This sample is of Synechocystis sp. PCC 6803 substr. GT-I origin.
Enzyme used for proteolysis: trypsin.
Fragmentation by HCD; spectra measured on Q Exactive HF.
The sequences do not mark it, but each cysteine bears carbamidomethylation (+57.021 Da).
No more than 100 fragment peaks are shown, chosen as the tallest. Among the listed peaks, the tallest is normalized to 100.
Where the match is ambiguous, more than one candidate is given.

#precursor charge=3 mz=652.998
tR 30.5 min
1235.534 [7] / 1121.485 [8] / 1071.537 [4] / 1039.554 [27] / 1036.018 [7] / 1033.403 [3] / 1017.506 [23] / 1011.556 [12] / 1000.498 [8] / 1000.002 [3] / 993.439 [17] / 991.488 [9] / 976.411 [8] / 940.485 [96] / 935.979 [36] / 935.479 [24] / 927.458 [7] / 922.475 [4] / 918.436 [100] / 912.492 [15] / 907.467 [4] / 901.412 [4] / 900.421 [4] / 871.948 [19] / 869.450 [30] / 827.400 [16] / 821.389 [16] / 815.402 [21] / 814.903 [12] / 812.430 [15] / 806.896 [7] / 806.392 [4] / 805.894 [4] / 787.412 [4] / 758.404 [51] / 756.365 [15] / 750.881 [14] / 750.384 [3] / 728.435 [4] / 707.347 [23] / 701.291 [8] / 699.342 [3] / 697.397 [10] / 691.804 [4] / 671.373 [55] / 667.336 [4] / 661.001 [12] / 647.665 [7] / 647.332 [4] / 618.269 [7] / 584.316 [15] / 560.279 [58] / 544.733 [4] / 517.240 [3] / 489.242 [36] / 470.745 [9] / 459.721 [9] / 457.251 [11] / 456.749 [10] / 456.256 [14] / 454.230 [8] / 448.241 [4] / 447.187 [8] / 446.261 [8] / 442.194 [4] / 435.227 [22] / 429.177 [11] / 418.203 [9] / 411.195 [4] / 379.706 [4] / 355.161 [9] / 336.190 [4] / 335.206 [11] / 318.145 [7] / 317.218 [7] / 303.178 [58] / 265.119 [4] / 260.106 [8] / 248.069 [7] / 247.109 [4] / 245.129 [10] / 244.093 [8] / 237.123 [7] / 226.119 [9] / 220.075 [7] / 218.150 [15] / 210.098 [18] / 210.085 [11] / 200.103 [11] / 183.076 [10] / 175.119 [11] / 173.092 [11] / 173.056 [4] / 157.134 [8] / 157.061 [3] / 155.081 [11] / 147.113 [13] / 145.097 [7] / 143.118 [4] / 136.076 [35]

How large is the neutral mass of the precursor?
Neutral mass = 3 × (m/z − 1.00728) = 1955.972 Da.

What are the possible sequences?
LARN(deam)AGIDGAVCSPQEVAK
Probability correct: 95%
Could also be: n/a

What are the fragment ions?
- 918.436: y8
- 940.485: b10
- 671.373: y6
- 758.404: y7
- 869.450: b9
- 1039.554: b11
- 1017.506: y9
- 435.227: b9^2+
- 812.430: b8
- 584.316: b6
- 756.365: b15^2+
- 912.492: a10
- 218.150: y2
- 456.256: b4
- 147.113: y1
- 1011.556: a11
- 697.397: b7
- 459.721: y8^2+
- 226.119: int. PQ
- 470.745: b10^2+
- 355.161: int. PQE
- 454.230: int. PQEV
- 446.261: y4
- 244.093: int. N(deam)AG
- 157.134: a2
- 260.106: int. VC
- 317.218: y3
- 220.075: int. CS-CO
- 248.069: int. CS
- 336.190: y6^2+
- 901.412: y8-NH3
- 173.056: int. DG
- 900.421: y8-H2O
- 442.194: int. SPQE
- 379.706: y7^2+
- 922.475: b10-H2O

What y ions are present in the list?
y1, y2, y3, y4, y6, y7, y8 and y9.

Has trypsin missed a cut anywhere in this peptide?
1, C-terminal to R3.

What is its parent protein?
Orotidine 5'-phosphate decarboxylase (pyrF, P73761), residues 145 to 163.

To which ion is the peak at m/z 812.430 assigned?
The ion observed at m/z 812.430 is b8. It represents the first 8 residues (LARNAGID), charge 1+.